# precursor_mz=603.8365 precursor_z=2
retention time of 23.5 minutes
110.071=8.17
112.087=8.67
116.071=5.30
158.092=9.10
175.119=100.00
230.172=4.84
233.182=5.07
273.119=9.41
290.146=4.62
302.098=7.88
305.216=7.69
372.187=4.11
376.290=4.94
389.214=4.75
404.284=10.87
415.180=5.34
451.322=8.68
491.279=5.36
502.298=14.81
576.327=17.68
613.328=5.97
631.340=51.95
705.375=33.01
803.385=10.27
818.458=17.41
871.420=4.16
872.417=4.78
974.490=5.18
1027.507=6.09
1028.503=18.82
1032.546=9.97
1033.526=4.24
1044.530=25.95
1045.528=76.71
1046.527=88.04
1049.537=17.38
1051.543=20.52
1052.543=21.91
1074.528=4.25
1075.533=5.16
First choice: (tmtpro)-VGDEIVDR (almost certain, 99%)
Formula: C45[13C]7H88N12[15N]2O18
Monoisotopic mass: 1205.6577 Da
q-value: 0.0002
Source protein: Phospholipase D2 (PLD2, O14939)
Protein positions: 657-664
Order not shown by the fragments: G2-D3
Assignments:
110.071=8.17 n/a
112.087=8.67 immonium R-NH3
116.071=5.30 n/a
158.092=9.10 y1-NH3
175.119=100.00 y1
230.172=4.84 n/a
233.182=5.07 n/a
273.119=9.41 y2-NH3
290.146=4.62 y2
302.098=7.88 int. GDE
305.216=7.69 whole tag
372.187=4.11 y3-NH3
376.290=4.94 a1
389.214=4.75 y3
404.284=10.87 b1
415.180=5.34 int. GDEI
451.322=8.68 n/a
491.279=5.36 n/a
502.298=14.81 y4
576.327=17.68 b3
613.328=5.97 y5-H2O
631.340=51.95 y5
705.375=33.01 b4
803.385=10.27 y7
818.458=17.41 b5
871.420=4.16 n/a
872.417=4.78 n/a
974.490=5.18 n/a
1027.507=6.09 n/a
1028.503=18.82 n/a
1032.546=9.97 b7
1033.526=4.24 n/a
1044.530=25.95 n/a
1045.528=76.71 n/a
1046.527=88.04 n/a
1049.537=17.38 n/a
1051.543=20.52 n/a
1052.543=21.91 n/a
1074.528=4.25 n/a
1075.533=5.16 n/a

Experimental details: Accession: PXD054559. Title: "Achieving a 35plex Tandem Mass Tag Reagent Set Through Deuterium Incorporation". The sample under study is from Homo sapiens. Conditions of this sample: material: cells. The enzyme used for digestion was trypsin. The peptide ions were fragmented by HCD.